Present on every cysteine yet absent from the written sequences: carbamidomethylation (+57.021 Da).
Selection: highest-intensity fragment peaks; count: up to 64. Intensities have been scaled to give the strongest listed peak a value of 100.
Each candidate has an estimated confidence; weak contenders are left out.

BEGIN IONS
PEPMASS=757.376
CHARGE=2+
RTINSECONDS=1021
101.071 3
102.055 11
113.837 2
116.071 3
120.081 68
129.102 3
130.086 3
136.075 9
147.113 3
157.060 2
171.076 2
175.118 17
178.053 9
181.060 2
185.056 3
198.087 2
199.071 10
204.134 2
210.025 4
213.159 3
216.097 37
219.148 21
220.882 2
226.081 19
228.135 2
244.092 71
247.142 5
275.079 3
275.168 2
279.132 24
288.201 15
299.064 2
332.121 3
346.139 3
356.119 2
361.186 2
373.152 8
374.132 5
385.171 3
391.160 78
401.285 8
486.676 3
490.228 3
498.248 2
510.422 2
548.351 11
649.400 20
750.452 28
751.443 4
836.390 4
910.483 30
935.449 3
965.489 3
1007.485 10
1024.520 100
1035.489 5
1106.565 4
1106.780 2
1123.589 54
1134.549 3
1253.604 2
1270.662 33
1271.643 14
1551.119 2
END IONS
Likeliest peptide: NEFVNCTTFILR
Assignment confidence: 0.99
Modified residues: only the fixed ones | Chemical formula: C67H104N18O20S | Share of listed intensity explained: 80% | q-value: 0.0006 | Source protein: Uncharacterized protein (DDB_G0273247, Q557C7) | Protein positions: 849-860 | Organism: Dictyostelium discoideum | Residues the ladder does not order: N1-E2
Fragment assignments: 1024.520 = y8, 391.160 = b3, 244.092 = b2, 120.081 = imm(F), 1123.589 = y9, 216.097 = a2, 1270.662 = y10, 910.483 = y7, 750.452 = y6, 219.148 = FV-CO internal, 649.400 = y5, 226.081 = b2-H2O, 175.118 = y1, 288.201 = y2, 548.351 = y4, 102.055 = imm(E), 1007.485 = y8-NH3, 401.285 = y3, 373.152 = b3-H2O, 374.132 = b3-NH3, 247.142 = FV internal, 1106.565 = y9-NH3, 490.228 = b4, 275.079 = NC internal, 361.186 = FVN internal

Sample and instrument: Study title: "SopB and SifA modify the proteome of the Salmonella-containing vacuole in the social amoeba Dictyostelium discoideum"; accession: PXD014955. The study's record names Dictyostelium discoideum and Salmonella enterica subsp. enterica serovar Typhimurium str. 14028S. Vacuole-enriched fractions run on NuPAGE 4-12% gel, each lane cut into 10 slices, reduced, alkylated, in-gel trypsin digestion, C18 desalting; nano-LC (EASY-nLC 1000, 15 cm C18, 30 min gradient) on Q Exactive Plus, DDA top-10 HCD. Experimental condition: fraction: gel slice 1. Digestion was done with trypsin. Which fragmentation method? HCD.